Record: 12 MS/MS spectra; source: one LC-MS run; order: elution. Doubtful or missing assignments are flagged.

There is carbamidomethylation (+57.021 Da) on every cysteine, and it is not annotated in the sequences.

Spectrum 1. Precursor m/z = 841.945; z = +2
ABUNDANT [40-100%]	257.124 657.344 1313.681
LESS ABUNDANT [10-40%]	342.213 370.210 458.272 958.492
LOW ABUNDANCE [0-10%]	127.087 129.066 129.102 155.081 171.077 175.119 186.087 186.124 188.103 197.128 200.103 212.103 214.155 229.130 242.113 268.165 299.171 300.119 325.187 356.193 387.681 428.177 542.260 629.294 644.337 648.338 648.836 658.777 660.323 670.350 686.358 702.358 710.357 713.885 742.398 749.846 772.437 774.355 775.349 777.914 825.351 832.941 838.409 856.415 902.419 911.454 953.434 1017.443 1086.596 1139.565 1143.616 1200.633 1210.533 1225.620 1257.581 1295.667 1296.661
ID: GAAGIP[+15.9949]GGKGEKGEP[+15.9949]GLR (75%); else something else (25%)
Interpreted peaks: b_2 = 129.066, internal P[+15.9949]G = 171.077, y_1 = 175.119, internal GK = 186.124, b_3 = 200.103, a_4 = 229.130, b_4 = 257.124, internal GEP[+15.9949] = 300.119, a_5 = 342.213, internal P[+15.9949]GGK = 356.193, b_5 = 370.210, y_4 = 458.272, internal P[+15.9949]GGKGE = 542.260, y_6 = 644.337, y_13-H2O++ = 648.338, y_13-NH3++ = 648.836, y_13++ = 657.344, y_14++ = 713.885, y_15++ = 742.398, y_7 = 772.437, y_16++ = 777.914, precursor-H2O++ = 832.941, b_11 = 911.454, y_9 = 958.492, y_10 = 1086.596, y_11 = 1143.616, y_12 = 1200.633, b_14 = 1225.620, y_13-H2O = 1295.667, y_13-NH3 = 1296.661, y_13 = 1313.681

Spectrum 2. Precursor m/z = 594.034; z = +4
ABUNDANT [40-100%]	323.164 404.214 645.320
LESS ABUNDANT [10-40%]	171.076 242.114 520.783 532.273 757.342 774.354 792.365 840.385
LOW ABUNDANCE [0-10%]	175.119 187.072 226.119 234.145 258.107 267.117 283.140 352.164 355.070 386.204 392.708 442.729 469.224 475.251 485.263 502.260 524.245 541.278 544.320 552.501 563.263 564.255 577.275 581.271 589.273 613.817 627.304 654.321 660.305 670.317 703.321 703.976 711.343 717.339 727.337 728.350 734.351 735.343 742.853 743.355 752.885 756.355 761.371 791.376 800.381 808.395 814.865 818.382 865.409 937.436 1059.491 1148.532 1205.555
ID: GPSGPQGPGGPP[+15.9949]GPKGNSGEP[+15.9949]GAP[+15.9949]GSK (65%); else something else (35%)
Interpreted peaks: internal P[+15.9949]G = 171.076, internal GE = 187.072, internal PQ = 226.119, y_2 = 234.145, b_3 = 242.114, internal P[+15.9949]GS = 258.107, internal GPQ = 283.140, y_7++ = 323.164, y_4-H2O = 386.204, y_4 = 404.214, y_5 = 475.251, b_6 = 524.245, y_6 = 532.273, b_7-H2O = 563.263, b_7 = 581.271, y_7-H2O = 627.304, y_7 = 645.320, b_8-H2O = 660.305, y_24+++ = 711.343, b_9-H2O = 717.339, b_17++ = 728.350, b_9 = 735.343, y_16++ = 742.853, y_16++ isotope = 743.355, y_8-H2O = 756.355, y_8-NH3 = 757.342, y_17++ = 791.376, b_10 = 792.365, b_19++ = 800.381, b_13 = 1059.491

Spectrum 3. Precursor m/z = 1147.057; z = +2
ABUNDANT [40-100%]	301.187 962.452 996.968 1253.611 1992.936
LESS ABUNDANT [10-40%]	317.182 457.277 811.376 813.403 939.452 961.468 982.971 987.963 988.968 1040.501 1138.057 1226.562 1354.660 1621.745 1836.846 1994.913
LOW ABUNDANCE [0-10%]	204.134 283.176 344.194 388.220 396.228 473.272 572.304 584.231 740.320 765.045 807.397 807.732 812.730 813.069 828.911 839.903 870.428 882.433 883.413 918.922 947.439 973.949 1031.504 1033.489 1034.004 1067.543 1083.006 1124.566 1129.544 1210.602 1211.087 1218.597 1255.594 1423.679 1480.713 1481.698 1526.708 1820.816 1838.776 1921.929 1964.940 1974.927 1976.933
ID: GGLGSP[+15.9949]GPKGDKGEP[+15.9949]GGP[+15.9949]GADGVPGK (70%); else something else (30%)
Interpreted peaks: y_2 = 204.134, y_3-H2O = 283.176, y_3 = 301.187, y_5 = 457.277, y_6 = 572.304, b_10-NH3 = 807.397, y_9 = 813.403, y_10 = 870.428, b_21++ = 918.922, b_11 = 939.452, b_22++ = 947.439, y_21++ = 961.468, b_23-H2O++ = 987.963, b_23++ = 996.968, y_23++ = 1033.489, y_12 = 1040.501, b_12 = 1067.543, b_13 = 1124.566, precursor-H2O++ = 1138.057, y_14 = 1226.562, b_14 = 1253.611, y_15 = 1354.660, b_16 = 1423.679, b_17 = 1480.713, y_17 = 1526.708, b_21 = 1836.846, y_21 = 1921.929, a_23 = 1964.940, b_23-H2O = 1974.927, b_23 = 1992.936

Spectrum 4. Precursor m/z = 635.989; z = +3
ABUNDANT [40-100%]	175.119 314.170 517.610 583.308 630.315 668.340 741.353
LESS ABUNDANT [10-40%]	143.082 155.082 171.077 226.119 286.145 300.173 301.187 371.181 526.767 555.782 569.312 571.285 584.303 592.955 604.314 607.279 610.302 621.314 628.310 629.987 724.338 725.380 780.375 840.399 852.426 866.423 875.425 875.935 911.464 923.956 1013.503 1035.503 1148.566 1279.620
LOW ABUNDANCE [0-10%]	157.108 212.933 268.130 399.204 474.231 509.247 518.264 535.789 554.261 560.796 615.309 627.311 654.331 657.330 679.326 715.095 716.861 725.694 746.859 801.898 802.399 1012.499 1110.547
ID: RGARGEP[+15.9949]GPTGLP[+15.9949]GPP[+15.9949]GER (70%); else something else (30%)
Interpreted peaks: internal P[+15.9949]G-CO = 143.082, internal GP = 155.082, y_1-H2O = 157.108, internal P[+15.9949]G = 171.077, y_1 = 175.119, internal P[+15.9949]GP = 268.130, y_5++ = 286.145, b_6++ = 314.170, y_7++ = 371.181, b_8++ = 399.204, y_4 = 474.231, b_11++ = 526.767, y_5-NH3 = 554.261, y_5 = 571.285, b_12++ = 583.308, b_6-NH3 = 610.302, y_6 = 628.310, precursor-H2O+++ = 629.987, precursor-NH3+++ = 630.315, b_14++ = 668.340, b_15++ = 716.861, y_7-NH3 = 724.338, y_7 = 741.353, b_8-NH3 = 780.375, b_17++ = 801.898, y_16-H2O++ = 802.399, b_18++ = 866.423, y_18++ = 875.425, y_9 = 911.464, y_10 = 1012.499, b_11-NH3 = 1035.503, b_12-NH3 = 1148.566, y_13 = 1279.620

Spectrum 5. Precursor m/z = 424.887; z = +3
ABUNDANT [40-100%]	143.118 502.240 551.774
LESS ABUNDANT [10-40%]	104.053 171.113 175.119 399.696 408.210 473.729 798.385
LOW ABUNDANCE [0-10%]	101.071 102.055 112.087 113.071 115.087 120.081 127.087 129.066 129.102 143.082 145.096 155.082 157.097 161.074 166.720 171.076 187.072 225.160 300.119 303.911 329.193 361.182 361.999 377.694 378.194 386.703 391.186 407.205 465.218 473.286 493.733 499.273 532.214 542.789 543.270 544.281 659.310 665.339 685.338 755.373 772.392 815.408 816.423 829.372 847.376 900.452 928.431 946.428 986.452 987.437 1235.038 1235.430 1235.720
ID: GIVGMP[+15.9949]GQRGER (75%); else something else (25%)
Interpreted peaks: imm(Q) = 101.071, imm(E) = 102.055, imm(M) = 104.053, imm(R-NH3) = 112.087, internal VG-CO = 129.102, internal P[+15.9949]G-CO = 143.082, a_2 = 143.118, internal VG = 157.097, internal P[+15.9949]G = 171.076, b_2 = 171.113, y_1 = 175.119, internal GE = 187.072, y_3 = 361.182, y_7-NH3++ = 399.696, y_7++ = 408.210, y_8-NH3++ = 465.218, y_8++ = 473.729, y_4-H2O = 499.273, y_9++ = 502.240, y_10++ = 551.774, y_6-NH3 = 685.338, y_7-NH3 = 798.385, y_7 = 815.408, y_9-NH3 = 986.452

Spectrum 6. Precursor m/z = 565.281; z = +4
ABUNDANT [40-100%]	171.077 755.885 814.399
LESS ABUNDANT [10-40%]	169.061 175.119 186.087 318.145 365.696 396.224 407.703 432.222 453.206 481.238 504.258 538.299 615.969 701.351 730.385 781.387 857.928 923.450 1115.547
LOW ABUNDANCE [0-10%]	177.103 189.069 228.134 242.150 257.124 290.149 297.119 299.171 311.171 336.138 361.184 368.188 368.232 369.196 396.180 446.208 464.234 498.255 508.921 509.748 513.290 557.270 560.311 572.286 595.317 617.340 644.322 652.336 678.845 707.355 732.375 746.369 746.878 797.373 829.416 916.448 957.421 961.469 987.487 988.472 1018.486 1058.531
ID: GQAGVMGFPGP[+15.9949]KGAAGEP[+15.9949]GKAGER (60%); else GQAGVMGFP[+15.9949]GPKGAAGEP[+15.9949]GKAGER (10%); else something else (30%)
Interpreted peaks, taking the likeliest candidate: b_2-NH3 = 169.061, internal GP[+15.9949] = 171.077, y_1 = 175.119, b_2 = 186.087, internal MG = 189.069, internal AGV = 228.134, internal P[+15.9949]K = 242.150, b_3 = 257.124, b_4-NH3 = 297.119, internal GP[+15.9949]K = 299.171, internal MGF = 336.138, y_3 = 361.184, y_7++ = 365.696, internal PGP[+15.9949]K = 396.224, y_4 = 432.222, y_16+++ = 504.258, y_5 = 560.311, b_12++ = 572.286, y_19+++ = 615.969, y_6 = 617.340, y_14++ = 678.845, y_15++ = 707.355, y_7 = 730.385, y_16-H2O++ = 746.878, y_16++ = 755.885, y_17++ = 829.416, y_18++ = 857.928, y_9 = 916.448, y_19++ = 923.450, y_10 = 987.487, y_11 = 1058.531, y_12 = 1115.547

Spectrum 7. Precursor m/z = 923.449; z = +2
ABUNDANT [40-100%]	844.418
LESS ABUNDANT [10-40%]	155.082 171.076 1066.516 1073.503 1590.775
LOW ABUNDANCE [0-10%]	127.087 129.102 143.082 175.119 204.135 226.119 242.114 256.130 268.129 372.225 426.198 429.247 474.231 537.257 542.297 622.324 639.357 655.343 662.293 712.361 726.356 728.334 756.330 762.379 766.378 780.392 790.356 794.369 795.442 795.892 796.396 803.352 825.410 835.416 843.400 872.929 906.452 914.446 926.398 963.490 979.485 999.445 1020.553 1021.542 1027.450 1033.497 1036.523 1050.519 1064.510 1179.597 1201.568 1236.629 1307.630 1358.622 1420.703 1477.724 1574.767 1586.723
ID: TGPP[+15.9949]GPSGISGPP[+15.9949]GP[+15.9949]P[+15.9949]GPAGK (75%); else something else (25%)
Interpreted peaks: internal GP-CO = 127.087, y_1-H2O = 129.102, internal P[+15.9949]G-CO = 143.082, internal GP = 155.082, internal P[+15.9949]G = 171.076, y_2 = 204.135, internal GPA = 226.119, internal GPS = 242.114, b_3 = 256.130, internal GPP[+15.9949] = 268.129, y_4 = 372.225, b_5 = 426.198, y_5 = 429.247, y_6 = 542.297, y_7 = 655.343, y_8 = 712.361, b_9-H2O = 762.379, b_9 = 780.392, y_18++ = 795.892, y_18++ isotope = 796.396, y_9 = 825.410, y_19-H2O++ = 835.416, y_19++ = 844.418, y_20++ = 872.929, precursor-H2O++ = 914.446, y_11 = 979.485, y_12 = 1066.516, y_13 = 1179.597, y_14 = 1236.629, y_16 = 1420.703, y_17 = 1477.724, y_18 = 1590.775

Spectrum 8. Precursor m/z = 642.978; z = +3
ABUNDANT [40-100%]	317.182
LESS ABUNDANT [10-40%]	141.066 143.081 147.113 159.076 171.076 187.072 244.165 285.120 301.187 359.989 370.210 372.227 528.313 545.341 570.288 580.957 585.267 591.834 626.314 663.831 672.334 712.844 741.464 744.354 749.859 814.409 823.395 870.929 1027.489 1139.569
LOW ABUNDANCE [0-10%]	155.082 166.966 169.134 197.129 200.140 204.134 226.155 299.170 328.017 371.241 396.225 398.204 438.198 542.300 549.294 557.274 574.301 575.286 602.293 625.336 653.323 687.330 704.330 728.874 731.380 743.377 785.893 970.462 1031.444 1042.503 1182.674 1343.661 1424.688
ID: GEP[+15.9949]GNIGFP[+15.9949]GPKGPTGDP[+15.9949]GK (55%); else GEP[+15.9949]GNIGFPGP[+15.9949]KGPTGDP[+15.9949]GK (20%); else something else (25%)
Interpreted peaks, taking the likeliest candidate: y_1 = 147.113, a_2 = 159.076, b_2 = 187.072, y_2 = 204.134, internal P[+15.9949]GN = 285.120, y_3-H2O = 299.170, y_3 = 317.182, internal P[+15.9949]GPK = 396.225, internal P[+15.9949]GNI = 398.204, y_12++ = 570.288, y_18+++ = 580.957, internal P[+15.9949]GNIGF = 602.293, y_14++ = 672.334, y_7 = 687.330, y_15++ = 728.874, y_8 = 744.354, y_16++ = 785.893, y_17++ = 814.409, y_18++ = 870.929, y_12 = 1139.569, y_14 = 1343.661

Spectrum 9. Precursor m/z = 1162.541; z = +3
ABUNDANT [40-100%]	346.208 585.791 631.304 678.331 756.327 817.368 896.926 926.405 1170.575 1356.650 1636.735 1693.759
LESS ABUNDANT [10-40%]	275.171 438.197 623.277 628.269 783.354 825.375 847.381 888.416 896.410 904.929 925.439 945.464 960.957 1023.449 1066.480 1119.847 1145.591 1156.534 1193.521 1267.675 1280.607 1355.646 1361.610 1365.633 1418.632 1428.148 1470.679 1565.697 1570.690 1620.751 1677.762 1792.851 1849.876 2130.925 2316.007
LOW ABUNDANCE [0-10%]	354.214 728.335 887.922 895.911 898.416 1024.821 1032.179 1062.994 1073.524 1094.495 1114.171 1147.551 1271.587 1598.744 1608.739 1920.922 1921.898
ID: GAP[+15.9949]GDRGEP[+15.9949]GPP[+15.9949]GPAGFAGPPGADGQPGAKGEP[+15.9949]GDAGAK (65%); else something else (35%)
Interpreted peaks: y_3 = 275.171, y_4 = 346.208, internal PGAK = 354.214, internal P[+15.9949]GPP[+15.9949]G = 438.197, y_13++ = 585.791, internal P[+15.9949]GDRGE = 628.269, y_7 = 631.304, y_15++ = 678.331, a_8 = 728.335, b_8 = 756.327, b_17++ = 783.354, y_9 = 817.368, b_19++ = 847.381, y_20-H2O++ = 887.922, y_20-NH3++ = 888.416, b_20++ = 895.911, b_20++ isotope = 896.410, y_20++ = 896.926, y_21++ = 925.439, b_10 = 926.405, y_10 = 945.464, y_22++ = 960.957, b_11 = 1023.449, y_24++ = 1062.994, y_12 = 1073.524, b_25++ = 1094.495, y_37+++ = 1119.847, precursor-H2O+++ = 1156.534, y_13 = 1170.575, b_13 = 1193.521, y_29++ = 1280.607, y_15 = 1355.646, y_31-H2O++ = 1356.650, b_15 = 1361.610, y_31++ = 1365.633, b_16 = 1418.632, b_32++ = 1428.148, y_16 = 1470.679, b_17 = 1565.697, b_35++ = 1570.690, y_18 = 1598.744, a_18 = 1608.739, b_18 = 1636.735, b_19 = 1693.759, y_20 = 1792.851, y_21 = 1849.876, y_22 = 1920.922, b_26 = 2316.007

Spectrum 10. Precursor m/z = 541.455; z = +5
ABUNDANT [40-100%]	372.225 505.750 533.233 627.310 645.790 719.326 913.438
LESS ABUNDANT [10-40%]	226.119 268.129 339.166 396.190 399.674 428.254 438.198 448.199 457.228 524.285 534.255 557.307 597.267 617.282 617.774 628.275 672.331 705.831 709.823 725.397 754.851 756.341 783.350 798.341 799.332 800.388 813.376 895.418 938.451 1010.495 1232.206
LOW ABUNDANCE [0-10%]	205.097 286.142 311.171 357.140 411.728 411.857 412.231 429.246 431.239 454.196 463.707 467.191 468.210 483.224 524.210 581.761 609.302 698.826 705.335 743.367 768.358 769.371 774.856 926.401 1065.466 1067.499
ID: GAP[+15.9949]GDRGEP[+15.9949]GPP[+15.9949]GPAGFAGPP[+15.9949]GADGQPGAK (35%); else something else (65%)
Interpreted peaks: internal GF = 205.097, internal QP = 226.119, internal P[+15.9949]GP = 268.129, internal P[+15.9949]GPA = 339.166, internal AP[+15.9949]GD = 357.140, y_4 = 372.225, internal P[+15.9949]GPAG = 396.190, internal P[+15.9949]GPP[+15.9949]G = 438.198, internal PP[+15.9949]GAD = 454.196, y_10++ = 457.228, b_10++ = 463.707, y_11++ = 505.750, y_12++ = 534.255, y_6 = 557.307, b_13++ = 597.267, b_14++ = 645.790, y_7 = 672.331, y_16-NH3++ = 698.826, b_16++ = 709.823, y_8 = 743.367, b_8 = 756.341, b_17++ = 783.350, y_9 = 800.388, y_10-H2O = 895.418, y_10 = 913.438, b_10 = 926.401, y_11 = 1010.495, b_24-NH3++ = 1065.466, y_12 = 1067.499

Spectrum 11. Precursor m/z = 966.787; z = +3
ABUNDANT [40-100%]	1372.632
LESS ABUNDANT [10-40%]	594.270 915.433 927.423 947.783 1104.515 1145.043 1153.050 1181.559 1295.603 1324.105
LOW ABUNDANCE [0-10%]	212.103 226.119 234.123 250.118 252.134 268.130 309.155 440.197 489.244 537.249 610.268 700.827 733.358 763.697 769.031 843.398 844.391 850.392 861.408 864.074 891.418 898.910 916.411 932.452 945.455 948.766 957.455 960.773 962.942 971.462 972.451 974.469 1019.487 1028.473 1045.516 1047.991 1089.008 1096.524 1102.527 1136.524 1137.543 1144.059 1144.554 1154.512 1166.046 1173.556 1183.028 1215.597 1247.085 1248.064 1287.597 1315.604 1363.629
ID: GPPGPMGPP[+15.9949]GLAGPP[+15.9949]GESGREGAPGAEGSP[+15.9949]GR (65%); else something else (35%)
Interpreted peaks: internal AGP = 226.119, b_3-H2O = 234.123, b_3 = 252.134, internal GPP[+15.9949] = 268.130, b_4 = 309.155, internal PGPMG = 440.197, y_5 = 489.244, b_6 = 537.249, b_7 = 594.270, y_15++ = 700.827, y_9 = 843.398, y_18++ = 850.392, b_10 = 861.408, b_20-NH3++ = 891.418, y_19++ = 898.910, y_30+++ = 915.433, y_20++ = 927.423, y_31+++ = 947.783, precursor-H2O+++ = 960.773, y_21++ = 962.942, y_11 = 971.462, b_11 = 974.469, y_22++ = 1019.487, b_23++ = 1028.473, b_12 = 1045.516, y_23++ = 1047.991, b_25-H2O++ = 1096.524, b_13 = 1102.527, y_24++ = 1104.515, y_25-H2O++ = 1144.059, y_25-H2O++ isotope = 1144.554, y_25++ = 1153.050, y_26++ = 1181.559, y_27++ = 1247.085, y_28++ = 1295.603, y_29-NH3++ = 1315.604, y_29++ = 1324.105, y_30-H2O++ = 1363.629, y_30++ = 1372.632

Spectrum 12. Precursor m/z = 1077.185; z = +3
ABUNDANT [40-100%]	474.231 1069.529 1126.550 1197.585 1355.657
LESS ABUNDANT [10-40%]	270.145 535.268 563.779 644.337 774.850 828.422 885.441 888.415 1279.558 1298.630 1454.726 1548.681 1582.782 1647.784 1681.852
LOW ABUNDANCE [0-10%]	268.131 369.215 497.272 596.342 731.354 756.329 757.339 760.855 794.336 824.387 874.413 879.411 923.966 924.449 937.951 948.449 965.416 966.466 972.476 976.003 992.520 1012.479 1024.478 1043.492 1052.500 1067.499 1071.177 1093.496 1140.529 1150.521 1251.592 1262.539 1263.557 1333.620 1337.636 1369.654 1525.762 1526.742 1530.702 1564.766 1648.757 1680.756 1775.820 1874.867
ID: GPSGP[+15.9949]P[+15.9949]GPDGNKGEP[+15.9949]GVVGAVGTAGPSGPSGLP[+15.9949]GER (25%); else GPSGPP[+15.9949]GP[+15.9949]DGNKGEP[+15.9949]GVVGAVGTAGPSGPSGLP[+15.9949]GER (25%); else GP[+15.9949]SGPP[+15.9949]GPDGNKGEP[+15.9949]GVVGAVGTAGPSGPSGLP[+15.9949]GER (20%); else something else (30%)
Interpreted peaks, taking the likeliest candidate: internal P[+15.9949]GP = 268.131, internal P[+15.9949]GV = 270.145, internal P[+15.9949]GVV = 369.215, y_4 = 474.231, internal P[+15.9949]GVVGA = 497.272, y_11++ = 535.268, y_12++ = 563.779, y_6 = 644.337, b_17++ = 774.850, b_9 = 794.336, b_18++ = 824.387, y_8 = 828.422, b_20-H2O++ = 879.411, y_9 = 885.441, b_20++ = 888.415, b_21++ = 937.951, b_22++ = 966.466, y_10 = 972.476, y_22++ = 976.003, b_24-H2O++ = 1043.492, b_24++ = 1052.500, y_11 = 1069.529, precursor-H2O+++ = 1071.177, b_12 = 1093.496, y_12 = 1126.550, b_13 = 1150.521, y_13 = 1197.585, b_14-NH3 = 1262.539, b_14 = 1279.558, y_14 = 1298.630, y_15-H2O = 1337.636, y_15 = 1355.657, b_32-H2O++ = 1369.654, y_16 = 1454.726, y_17 = 1525.762, b_17 = 1548.681, y_18-H2O = 1564.766, y_18 = 1582.782, y_19 = 1681.852, b_20 = 1775.820

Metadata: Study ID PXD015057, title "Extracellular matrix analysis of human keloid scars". Material from Homo sapiens was analysed. Experimental condition: material: dermis (de-epithelialized skin); extract: 4 M guanidine hydrochloride (integral ECM fraction). The peptides result from digestion with trypsin. The instrument used was Q Exactive.